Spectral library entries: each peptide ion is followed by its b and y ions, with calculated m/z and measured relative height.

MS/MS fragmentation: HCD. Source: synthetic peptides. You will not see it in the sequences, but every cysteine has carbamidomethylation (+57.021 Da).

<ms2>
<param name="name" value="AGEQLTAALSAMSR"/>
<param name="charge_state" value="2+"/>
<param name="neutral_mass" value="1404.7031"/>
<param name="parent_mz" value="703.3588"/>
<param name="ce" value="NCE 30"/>
<peakList>
<ion mz="129.07" abundance="8" annotation="b2"/>
<ion mz="175.12" abundance="4" annotation="y1"/>
<ion mz="258.11" abundance="27" annotation="b3"/>
<ion mz="262.15" abundance="5" annotation="y2"/>
<ion mz="386.17" abundance="22" annotation="b4"/>
<ion mz="393.19" abundance="6" annotation="y3"/>
<ion mz="454.24" abundance="13" annotation="y9^2"/>
<ion mz="464.23" abundance="11" annotation="y4"/>
<ion mz="499.25" abundance="13" annotation="b5"/>
<ion mz="551.26" abundance="30" annotation="y5"/>
<ion mz="600.30" abundance="6" annotation="b6"/>
<ion mz="664.34" abundance="28" annotation="y6"/>
<ion mz="671.34" abundance="5" annotation="b7"/>
<ion mz="735.38" abundance="46" annotation="y7"/>
<ion mz="742.37" abundance="4" annotation="b8"/>
<ion mz="806.42" abundance="54" annotation="y8"/>
<ion mz="855.46" abundance="1" annotation="b9"/>
<ion mz="907.47" abundance="100" annotation="y9"/>
<ion mz="1020.55" abundance="36" annotation="y10"/>
<ion mz="1148.61" abundance="5" annotation="y11"/>
</peakList>
</ms2>

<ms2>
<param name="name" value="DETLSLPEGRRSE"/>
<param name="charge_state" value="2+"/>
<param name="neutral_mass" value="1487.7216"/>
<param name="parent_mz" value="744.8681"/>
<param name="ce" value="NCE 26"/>
<peakList>
<ion mz="148.06" abundance="1" annotation="y1"/>
<ion mz="245.08" abundance="4" annotation="b2"/>
<ion mz="346.12" abundance="9" annotation="b3"/>
<ion mz="391.19" abundance="2" annotation="y3"/>
<ion mz="415.71" abundance="3" annotation="y7^2"/>
<ion mz="459.21" abundance="2" annotation="b4"/>
<ion mz="515.77" abundance="2" annotation="y9^2"/>
<ion mz="546.24" abundance="4" annotation="b5"/>
<ion mz="572.31" abundance="3" annotation="y10^2"/>
<ion mz="604.32" abundance="11" annotation="y5"/>
<ion mz="622.83" abundance="36" annotation="y11^2"/>
<ion mz="627.83" abundance="8" annotation="b11^2"/>
<ion mz="659.32" abundance="2" annotation="b6"/>
<ion mz="671.34" abundance="3" annotation="b12^2"/>
<ion mz="687.35" abundance="100" annotation="y12^2"/>
<ion mz="830.41" abundance="7" annotation="y7"/>
<ion mz="1030.53" abundance="2" annotation="y9"/>
</peakList>
</ms2>

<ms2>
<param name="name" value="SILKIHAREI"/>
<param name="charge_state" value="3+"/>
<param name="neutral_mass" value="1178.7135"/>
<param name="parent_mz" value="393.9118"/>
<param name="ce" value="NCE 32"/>
<peakList>
<ion mz="132.10" abundance="3" annotation="y1"/>
<ion mz="201.12" abundance="9" annotation="b2"/>
<ion mz="313.17" abundance="37" annotation="y5^2"/>
<ion mz="369.72" abundance="20" annotation="y6^2"/>
<ion mz="417.25" abundance="7" annotation="y3"/>
<ion mz="433.76" abundance="47" annotation="y7^2"/>
<ion mz="488.28" abundance="37" annotation="y4"/>
<ion mz="490.31" abundance="44" annotation="y8^2"/>
<ion mz="546.85" abundance="4" annotation="y9^2"/>
<ion mz="625.34" abundance="100" annotation="y5"/>
<ion mz="738.43" abundance="77" annotation="y6"/>
<ion mz="866.52" abundance="10" annotation="y7"/>
<ion mz="979.60" abundance="2" annotation="y8"/>
</peakList>
</ms2>

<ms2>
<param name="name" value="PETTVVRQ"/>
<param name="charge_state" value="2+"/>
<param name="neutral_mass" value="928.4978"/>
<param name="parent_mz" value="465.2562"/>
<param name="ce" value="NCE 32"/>
<peakList>
<ion mz="147.08" abundance="14" annotation="y1"/>
<ion mz="227.10" abundance="39" annotation="b2"/>
<ion mz="303.18" abundance="6" annotation="y2"/>
<ion mz="328.15" abundance="7" annotation="b3"/>
<ion mz="392.22" abundance="3" annotation="b7^2"/>
<ion mz="402.25" abundance="12" annotation="y3"/>
<ion mz="501.31" abundance="14" annotation="y4"/>
<ion mz="602.36" abundance="28" annotation="y5"/>
<ion mz="703.41" abundance="100" annotation="y6"/>
<ion mz="783.44" abundance="4" annotation="b7"/>
<ion mz="832.45" abundance="59" annotation="y7"/>
</peakList>
</ms2>

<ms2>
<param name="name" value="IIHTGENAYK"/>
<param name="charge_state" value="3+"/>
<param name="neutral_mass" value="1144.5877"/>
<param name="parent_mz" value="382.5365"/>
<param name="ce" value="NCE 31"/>
<peakList>
<ion mz="147.11" abundance="100" annotation="y1"/>
<ion mz="310.18" abundance="49" annotation="y2"/>
<ion mz="326.18" abundance="3" annotation="b6^2"/>
<ion mz="364.23" abundance="25" annotation="b3"/>
<ion mz="381.21" abundance="28" annotation="y3"/>
<ion mz="383.20" abundance="4" annotation="b7^2"/>
<ion mz="460.22" abundance="71" annotation="y8^2"/>
<ion mz="465.28" abundance="4" annotation="b4"/>
<ion mz="495.26" abundance="27" annotation="y4"/>
<ion mz="516.76" abundance="14" annotation="y9^2"/>
<ion mz="522.30" abundance="6" annotation="b5"/>
<ion mz="624.30" abundance="6" annotation="y5"/>
<ion mz="651.35" abundance="12" annotation="b6"/>
<ion mz="681.32" abundance="25" annotation="y6"/>
<ion mz="782.37" abundance="72" annotation="y7"/>
<ion mz="919.43" abundance="4" annotation="y8"/>
</peakList>
</ms2>